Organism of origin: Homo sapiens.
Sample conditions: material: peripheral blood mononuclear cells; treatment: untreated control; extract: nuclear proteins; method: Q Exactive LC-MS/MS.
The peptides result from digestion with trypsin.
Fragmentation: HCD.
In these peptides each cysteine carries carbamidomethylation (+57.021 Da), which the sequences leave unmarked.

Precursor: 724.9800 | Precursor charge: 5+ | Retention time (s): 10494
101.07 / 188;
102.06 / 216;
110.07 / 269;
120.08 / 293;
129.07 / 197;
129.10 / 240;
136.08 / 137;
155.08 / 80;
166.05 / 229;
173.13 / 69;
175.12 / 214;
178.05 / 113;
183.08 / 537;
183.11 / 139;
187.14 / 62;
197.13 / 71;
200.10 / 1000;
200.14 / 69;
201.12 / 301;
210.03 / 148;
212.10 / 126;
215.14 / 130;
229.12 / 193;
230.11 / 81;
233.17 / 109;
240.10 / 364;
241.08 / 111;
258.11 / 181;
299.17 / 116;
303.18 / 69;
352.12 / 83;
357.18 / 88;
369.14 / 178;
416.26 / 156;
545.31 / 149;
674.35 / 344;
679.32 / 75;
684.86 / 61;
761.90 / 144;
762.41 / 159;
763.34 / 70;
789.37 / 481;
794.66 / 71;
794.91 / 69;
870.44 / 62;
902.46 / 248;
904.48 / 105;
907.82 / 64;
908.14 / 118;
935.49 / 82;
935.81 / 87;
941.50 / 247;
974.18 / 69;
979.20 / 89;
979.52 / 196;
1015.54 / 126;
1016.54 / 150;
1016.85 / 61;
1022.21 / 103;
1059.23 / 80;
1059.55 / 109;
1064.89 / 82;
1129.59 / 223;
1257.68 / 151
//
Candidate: AQVEQELTTLRLQLEETDHQKNLLDEELQR via the M+1 peak
Conf.: probable
Other possibilities: -
Formula: C153H255N45O56 | Calculated mass: 3618.8489 Da | Intensity explained: 66% | Bond coverage: 18 of 29 | From protein: Plectin (PLEC, Q15149) | Position in protein: 2319-2348 | Species: Homo sapiens | Order taken from the database: A1-Q2, L7-T8, T9-E16, T17-D18, H19-Q20
Peaks accounted for:
m/z 101.07: Q immonium
m/z 102.06: E immonium
m/z 110.07: H immonium
m/z 175.12: y1
m/z 183.08: b2-NH3
m/z 187.14: internal-LT-CO
m/z 197.13: internal-LT-H2O
m/z 200.10: b2
m/z 201.12: internal-VE-CO
m/z 215.14: internal-LT
m/z 229.12: internal-VE
m/z 230.11: internal-EQ-CO
m/z 240.10: internal-EQ-H2O
m/z 258.11: internal-EQ
m/z 299.17: b3
m/z 303.18: y2
m/z 357.18: internal-QVE
m/z 416.26: y3
m/z 545.31: y4
m/z 674.35: y5
m/z 684.86: y11-NH3++
m/z 761.90: y12++
m/z 762.41: y12++ iso1
m/z 789.37: y6
m/z 902.46: y7
m/z 907.82: y22+++
m/z 908.14: y22+++ iso1
m/z 941.50: b16++
m/z 979.20: y24+++
m/z 1015.54: y8
m/z 1022.21: y25+++
m/z 1064.89: y26+++
m/z 1129.59: y9
m/z 1257.68: y10